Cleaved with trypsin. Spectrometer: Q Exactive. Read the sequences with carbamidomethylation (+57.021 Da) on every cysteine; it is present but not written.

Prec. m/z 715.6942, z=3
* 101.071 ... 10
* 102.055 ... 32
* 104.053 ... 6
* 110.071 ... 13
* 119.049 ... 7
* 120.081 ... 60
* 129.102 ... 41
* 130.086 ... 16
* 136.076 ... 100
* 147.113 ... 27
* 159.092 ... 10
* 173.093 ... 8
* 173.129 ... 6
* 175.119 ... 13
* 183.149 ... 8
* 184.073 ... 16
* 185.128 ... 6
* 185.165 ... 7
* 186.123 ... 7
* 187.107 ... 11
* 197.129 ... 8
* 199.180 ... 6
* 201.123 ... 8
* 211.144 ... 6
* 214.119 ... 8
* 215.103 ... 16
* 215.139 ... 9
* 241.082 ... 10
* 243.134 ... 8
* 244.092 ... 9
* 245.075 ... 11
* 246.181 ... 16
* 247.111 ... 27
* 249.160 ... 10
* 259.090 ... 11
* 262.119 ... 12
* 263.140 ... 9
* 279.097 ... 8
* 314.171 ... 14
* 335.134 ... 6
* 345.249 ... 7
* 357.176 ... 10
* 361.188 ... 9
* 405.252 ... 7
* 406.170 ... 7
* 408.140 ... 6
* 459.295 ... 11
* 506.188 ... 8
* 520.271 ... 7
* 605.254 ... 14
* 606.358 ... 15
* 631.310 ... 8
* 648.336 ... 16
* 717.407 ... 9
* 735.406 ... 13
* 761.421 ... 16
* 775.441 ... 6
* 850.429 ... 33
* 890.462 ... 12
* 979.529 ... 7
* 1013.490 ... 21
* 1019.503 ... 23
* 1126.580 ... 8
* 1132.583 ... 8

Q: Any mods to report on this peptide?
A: Nope.

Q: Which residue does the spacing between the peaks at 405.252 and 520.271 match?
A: The two peaks differ by 115.019; this matches aspartate (D), residue mass 115.027.

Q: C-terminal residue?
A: Residue: lysine (K).

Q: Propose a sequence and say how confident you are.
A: {"KYLDQIEELYDEFNVVK": "99%"}

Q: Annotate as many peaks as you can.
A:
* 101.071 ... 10 Q immonium
* 102.055 ... 32 E immonium
* 104.053 ... 6 none
* 110.071 ... 13 none
* 119.049 ... 7 none
* 120.081 ... 60 F immonium
* 129.102 ... 41 y1-H2O
* 130.086 ... 16 y1-NH3
* 136.076 ... 100 Y immonium
* 147.113 ... 27 y1
* 159.092 ... 10 none
* 173.093 ... 8 none
* 173.129 ... 6 y3(2+)
* 175.119 ... 13 none
* 183.149 ... 8 none
* 184.073 ... 16 none
* 185.128 ... 6 none
* 185.165 ... 7 none
* 186.123 ... 7 internal NV-CO
* 187.107 ... 11 none
* 197.129 ... 8 none
* 199.180 ... 6 none
* 201.123 ... 8 none
* 211.144 ... 6 none
* 214.119 ... 8 internal NV
* 215.103 ... 16 none
* 215.139 ... 9 internal IE-CO
* 241.082 ... 10 internal EE-H2O
* 243.134 ... 8 internal IE
* 244.092 ... 9 internal DQ
* 245.075 ... 11 internal DE
* 246.181 ... 16 y2
* 247.111 ... 27 none
* 249.160 ... 10 none
* 259.090 ... 11 internal EE
* 262.119 ... 12 internal FN
* 263.140 ... 9 none
* 279.097 ... 8 internal YD
* 314.171 ... 14 none
* 335.134 ... 6 none
* 345.249 ... 7 y3
* 357.176 ... 10 internal LDQ
* 361.188 ... 9 internal FNV
* 405.252 ... 7 b3
* 406.170 ... 7 none
* 408.140 ... 6 internal YDE
* 459.295 ... 11 y4
* 506.188 ... 8 internal DEFN
* 520.271 ... 7 b4
* 605.254 ... 14 none
* 606.358 ... 15 y5
* 631.310 ... 8 b5-NH3
* 648.336 ... 16 b5
* 717.407 ... 9 none
* 735.406 ... 13 y6
* 761.421 ... 16 b6
* 775.441 ... 6 none
* 850.429 ... 33 y7
* 890.462 ... 12 b7
* 979.529 ... 7 none
* 1013.490 ... 21 y8
* 1019.503 ... 23 b8
* 1126.580 ... 8 y9
* 1132.583 ... 8 b9

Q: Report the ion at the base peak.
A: m/z 136.076: Y immonium, the immonium ion of tyrosine.

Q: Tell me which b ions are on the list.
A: b3, b4, b5, b6, b7, b8 and b9.